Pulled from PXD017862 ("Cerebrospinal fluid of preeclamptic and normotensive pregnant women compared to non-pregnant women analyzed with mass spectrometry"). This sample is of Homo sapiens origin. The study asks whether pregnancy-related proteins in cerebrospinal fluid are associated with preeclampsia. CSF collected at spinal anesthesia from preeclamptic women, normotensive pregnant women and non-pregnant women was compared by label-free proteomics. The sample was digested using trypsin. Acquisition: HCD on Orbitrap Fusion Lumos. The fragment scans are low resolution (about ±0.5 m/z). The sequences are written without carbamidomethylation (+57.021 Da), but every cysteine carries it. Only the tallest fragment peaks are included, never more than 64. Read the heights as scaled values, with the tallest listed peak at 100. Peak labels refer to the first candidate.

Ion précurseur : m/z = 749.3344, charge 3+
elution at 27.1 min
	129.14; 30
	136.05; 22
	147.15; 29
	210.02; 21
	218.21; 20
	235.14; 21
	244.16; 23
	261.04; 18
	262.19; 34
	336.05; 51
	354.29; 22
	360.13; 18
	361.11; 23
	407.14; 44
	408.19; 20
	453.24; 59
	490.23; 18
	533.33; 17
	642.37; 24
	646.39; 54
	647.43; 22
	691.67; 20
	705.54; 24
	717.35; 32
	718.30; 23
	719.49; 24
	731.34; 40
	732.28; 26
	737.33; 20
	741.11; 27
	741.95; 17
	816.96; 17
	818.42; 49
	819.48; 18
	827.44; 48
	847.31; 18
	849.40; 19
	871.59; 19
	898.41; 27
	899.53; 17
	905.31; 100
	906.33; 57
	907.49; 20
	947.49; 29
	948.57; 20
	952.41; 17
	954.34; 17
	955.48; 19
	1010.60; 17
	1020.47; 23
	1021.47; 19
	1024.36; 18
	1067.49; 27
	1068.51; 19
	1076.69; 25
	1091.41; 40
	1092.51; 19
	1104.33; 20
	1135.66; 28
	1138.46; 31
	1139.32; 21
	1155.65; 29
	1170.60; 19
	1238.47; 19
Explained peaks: 147.15 y1 +K | 361.11 y3 +N[+0.9840]V | 490.23 y4 +E | 646.39 y6 +GV | 717.35 y7 +A | 818.42 y8 +T | 947.49 y9 +E | 898.41 y17++ | 354.29 b3 +SEH | 954.34 b9 | 1170.60 b11 +SE | 129.14 y1-H2O | 849.40 b8-H2O | 647.43 y6 13C | 819.48 y8 13C | 948.57 y9 13C
ID: SEHPESSLSSEEETAGVEN[+0.9840]VK
Posterior probability: 90%
Molecular formula: C91H144N24O42
Bond coverage: 11 of 20
Protein's organism: Homo sapiens
Neutral mass: 2244.981 Da
Order not fixed by the main ion series: S1-H3, E5-S9, S10-E11, G16-V17, N19-V20